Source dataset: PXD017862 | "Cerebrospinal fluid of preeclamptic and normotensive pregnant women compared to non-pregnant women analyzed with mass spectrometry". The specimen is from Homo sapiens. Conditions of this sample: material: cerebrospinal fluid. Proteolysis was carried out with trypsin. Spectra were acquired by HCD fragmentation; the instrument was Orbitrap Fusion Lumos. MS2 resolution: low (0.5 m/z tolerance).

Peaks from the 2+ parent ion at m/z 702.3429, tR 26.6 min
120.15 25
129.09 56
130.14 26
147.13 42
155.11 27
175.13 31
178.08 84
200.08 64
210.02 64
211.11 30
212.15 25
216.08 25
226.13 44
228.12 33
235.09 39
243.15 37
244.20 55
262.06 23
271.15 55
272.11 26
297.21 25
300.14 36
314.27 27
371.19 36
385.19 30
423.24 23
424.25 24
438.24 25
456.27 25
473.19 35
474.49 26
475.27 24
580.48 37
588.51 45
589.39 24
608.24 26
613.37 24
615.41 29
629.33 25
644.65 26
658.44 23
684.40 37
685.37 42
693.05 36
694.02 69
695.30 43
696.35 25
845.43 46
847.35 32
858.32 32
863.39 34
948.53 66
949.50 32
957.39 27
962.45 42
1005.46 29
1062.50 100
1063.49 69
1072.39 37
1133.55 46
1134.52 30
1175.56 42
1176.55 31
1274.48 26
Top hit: AGAAAGGPGVSGVCVCK
Estimated probability: 0.99
Mods: none; Chemical formula: C57H98N18O19S2; Monoisotopic mass: 1402.6697 Da; Error: +1.1 ppm; Bonds covered: 9 of 16; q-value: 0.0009; Protein's organism: Homo sapiens; Order not fixed by the main ion series: A1-G2, P8-V10, G12-C16
Ion assignments: 147.13 [y1], 608.24 [y6], 695.30 [y7], 948.53 [y10], 1005.46 [y11], 1062.50 [y12], 1133.55 [y13], 129.09 [b2], 200.08 [b3], 271.15 [b4], 456.27 [b7], 629.33 [y15-H2O(2+)], 438.24 [b7-H2O], 243.15 [a4], 314.27 [a5], 371.19 [a6], 693.05 [precursor-H2O(2+)], 696.35 [y7 isotope], 949.50 [y10 isotope], 1063.49 [y12 isotope], 1134.52 [y13 isotope]